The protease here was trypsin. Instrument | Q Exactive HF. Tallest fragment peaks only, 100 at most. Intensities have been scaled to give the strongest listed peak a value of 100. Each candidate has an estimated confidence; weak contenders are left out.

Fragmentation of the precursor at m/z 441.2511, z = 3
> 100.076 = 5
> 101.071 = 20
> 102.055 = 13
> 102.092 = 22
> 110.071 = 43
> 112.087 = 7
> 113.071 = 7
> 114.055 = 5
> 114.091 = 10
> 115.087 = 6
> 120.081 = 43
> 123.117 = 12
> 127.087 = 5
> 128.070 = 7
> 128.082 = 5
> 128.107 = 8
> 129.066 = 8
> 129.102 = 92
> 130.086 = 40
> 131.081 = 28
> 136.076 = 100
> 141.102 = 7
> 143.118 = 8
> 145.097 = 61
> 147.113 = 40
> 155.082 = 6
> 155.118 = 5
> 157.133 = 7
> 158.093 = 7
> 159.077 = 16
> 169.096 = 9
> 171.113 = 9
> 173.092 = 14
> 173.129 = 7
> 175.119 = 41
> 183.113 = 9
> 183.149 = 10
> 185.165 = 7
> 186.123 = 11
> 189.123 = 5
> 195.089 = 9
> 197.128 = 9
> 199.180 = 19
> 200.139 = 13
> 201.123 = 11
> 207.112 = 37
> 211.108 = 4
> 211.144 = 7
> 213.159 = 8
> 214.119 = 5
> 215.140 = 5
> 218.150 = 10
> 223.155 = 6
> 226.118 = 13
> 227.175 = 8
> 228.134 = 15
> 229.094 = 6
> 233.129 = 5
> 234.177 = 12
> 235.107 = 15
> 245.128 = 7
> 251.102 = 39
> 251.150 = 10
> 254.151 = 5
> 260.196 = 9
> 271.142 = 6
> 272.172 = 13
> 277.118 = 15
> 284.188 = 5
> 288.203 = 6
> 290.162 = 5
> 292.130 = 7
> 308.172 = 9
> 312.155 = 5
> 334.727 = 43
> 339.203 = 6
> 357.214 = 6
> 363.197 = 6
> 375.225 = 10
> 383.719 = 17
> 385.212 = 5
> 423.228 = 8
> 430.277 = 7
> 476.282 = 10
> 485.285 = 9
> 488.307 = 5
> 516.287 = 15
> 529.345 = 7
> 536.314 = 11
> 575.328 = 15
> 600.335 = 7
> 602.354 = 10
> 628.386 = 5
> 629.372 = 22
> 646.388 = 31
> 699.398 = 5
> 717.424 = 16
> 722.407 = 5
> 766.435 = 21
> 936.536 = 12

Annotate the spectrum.
m/z 175.12: y1 +R
m/z 288.20: y2 +I
m/z 516.29: y4 +NN
m/z 629.37: y5 +I
m/z 766.44: y6 +H
m/z 383.72: y6++
m/z 936.54: y8 +GL
m/z 575.33: y11++ +GGV
m/z 173.09: b2 +TA
m/z 158.09: y1-NH3
m/z 155.08: b2-H2O
m/z 145.10: a2
m/z 110.07: immonium H
m/z 112.09: immonium R-NH3

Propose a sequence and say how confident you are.
TAGGVGLHINNIR, almost certain, 99%

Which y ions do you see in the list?
y1, y2, y4, y5, y6, y8 and y11.

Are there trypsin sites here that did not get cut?
Zero missed sites.